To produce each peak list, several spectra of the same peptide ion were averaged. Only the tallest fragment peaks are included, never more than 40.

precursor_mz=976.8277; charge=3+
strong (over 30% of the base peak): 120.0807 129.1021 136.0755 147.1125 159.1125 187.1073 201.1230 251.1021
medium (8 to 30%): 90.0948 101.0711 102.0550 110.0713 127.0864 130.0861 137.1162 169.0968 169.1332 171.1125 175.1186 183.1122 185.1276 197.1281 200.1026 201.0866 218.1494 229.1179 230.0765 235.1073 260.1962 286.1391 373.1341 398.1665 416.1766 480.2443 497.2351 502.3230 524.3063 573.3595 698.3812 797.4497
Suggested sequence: SVNDVKADEQILD(co2)IGDASAQELAEILK
Certainty: low, 60%
Alternatives: anything else - low, 40%
Peak annotations:
101.0711 imm. Q
102.0550 imm. E
129.1021 y1-H2O
130.0861 y1-NH3
147.1125 y1
159.1125 a2
169.0968 b2-H2O
187.1073 b2
260.1962 y2
286.1391 internal-IGD
373.1341 internal-DEQ
398.1665 b4-H2O
416.1766 b4
497.2351 b5-H2O
502.3230 y4
573.3595 y5

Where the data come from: Sample origin: Escherichia coli. Peptides were fragmented with HCD.